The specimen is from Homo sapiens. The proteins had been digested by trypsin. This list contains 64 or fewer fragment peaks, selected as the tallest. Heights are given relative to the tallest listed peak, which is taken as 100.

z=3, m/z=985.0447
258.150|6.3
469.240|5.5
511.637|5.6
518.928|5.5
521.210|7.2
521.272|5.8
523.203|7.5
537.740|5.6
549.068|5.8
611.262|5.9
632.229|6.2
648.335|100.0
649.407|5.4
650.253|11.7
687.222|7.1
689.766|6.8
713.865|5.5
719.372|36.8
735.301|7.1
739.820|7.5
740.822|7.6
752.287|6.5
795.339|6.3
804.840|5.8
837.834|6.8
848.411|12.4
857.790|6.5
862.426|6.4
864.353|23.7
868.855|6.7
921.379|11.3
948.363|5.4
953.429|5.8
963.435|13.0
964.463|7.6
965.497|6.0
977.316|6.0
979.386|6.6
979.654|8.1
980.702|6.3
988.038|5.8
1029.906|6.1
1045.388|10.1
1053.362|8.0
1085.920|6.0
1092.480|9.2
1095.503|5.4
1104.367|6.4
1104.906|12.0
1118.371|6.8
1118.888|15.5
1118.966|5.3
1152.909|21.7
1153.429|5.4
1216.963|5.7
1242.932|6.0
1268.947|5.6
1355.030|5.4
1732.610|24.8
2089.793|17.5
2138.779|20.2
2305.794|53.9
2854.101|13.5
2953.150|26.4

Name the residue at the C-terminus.
K = lysine.

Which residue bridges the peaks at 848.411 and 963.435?
A gap of 115.024 fits aspartate (D), residue mass 115.027.

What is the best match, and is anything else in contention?
EMLM[Oxidation]EDVGS[Phospho]EEEQEEEDEAPFQEK [0.90]; else EM[Oxidation]LMEDVGS[Phospho]EEEQEEEDEAPFQEK [0.10]
Too few site-determining ions to place the modification firmly.

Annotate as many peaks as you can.
y(5)+ (648.34), y(6)+ (719.37), y(7)+ (848.41), y(8)+ (963.44), y(9)+ (1092.48), y(10)++ (611.26), y(12)++ (739.82), y(14)++ (868.86), y(17)+ (2089.79), y(17)++ (1045.39), y(20)++ (1216.96), b(4)+ (521.21), b(5)+ (650.25), b(7)+ (864.35), b(8)+ (921.38), b(14)+ (1732.61), b(19)+ (2305.79), y(2)-H2O+ (258.15), y(9)-H2O++ (537.74), y(13)-H2O++ (795.34), y(18)-H2O++ (1085.92), b(5)-H2O+ (632.23), prec-NH3+++ (979.39)

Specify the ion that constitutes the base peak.
m/z 648.335, ion y(5)+, the last 5 residues (PFQEK), charge 1+.

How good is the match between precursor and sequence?
Error in ppm: +1.1 (calculated m/z 985.0436).

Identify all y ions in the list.
y5, y6, y7, y8, y9, y10, y12, y14, y17 and y20.

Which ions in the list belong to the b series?
b4, b5, b7, b8, b14 and b19.